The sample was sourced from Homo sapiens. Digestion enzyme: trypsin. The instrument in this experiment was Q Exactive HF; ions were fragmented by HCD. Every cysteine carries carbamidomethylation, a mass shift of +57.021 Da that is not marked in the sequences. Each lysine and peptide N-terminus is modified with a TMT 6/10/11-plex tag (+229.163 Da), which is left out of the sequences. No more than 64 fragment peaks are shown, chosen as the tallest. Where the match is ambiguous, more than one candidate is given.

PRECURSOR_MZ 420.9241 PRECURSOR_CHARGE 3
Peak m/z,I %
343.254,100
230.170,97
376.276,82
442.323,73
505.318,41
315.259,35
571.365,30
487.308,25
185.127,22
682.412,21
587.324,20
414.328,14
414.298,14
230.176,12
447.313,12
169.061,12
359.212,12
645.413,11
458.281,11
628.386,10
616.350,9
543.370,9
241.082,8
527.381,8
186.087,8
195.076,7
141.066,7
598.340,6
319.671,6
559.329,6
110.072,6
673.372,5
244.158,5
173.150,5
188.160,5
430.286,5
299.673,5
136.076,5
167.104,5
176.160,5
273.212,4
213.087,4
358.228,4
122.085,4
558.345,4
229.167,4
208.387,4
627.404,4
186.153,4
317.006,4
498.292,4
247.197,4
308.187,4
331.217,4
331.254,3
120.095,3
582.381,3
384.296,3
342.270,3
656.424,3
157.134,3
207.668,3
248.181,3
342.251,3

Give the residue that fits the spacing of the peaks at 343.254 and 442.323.
gap=99.069; residue=valine (V); residue mass=99.068

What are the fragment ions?
376.28 y_1 +K, 505.32 y_2 +E, 343.25 b_1 +L, 442.32 b_2 +V, 571.37 b_3 +E, 628.39 b_4 +G, 487.31 y_2-18, 244.16 y_2-18^2, 616.35 y_3-17, 308.19 y_3-18^2, 673.37 y_4-17, 315.26 a_1, 414.33 a_2, 543.37 a_3, 186.09 internal GQ, 230.17 whole tag

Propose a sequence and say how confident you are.
LVEGQEK - 0.99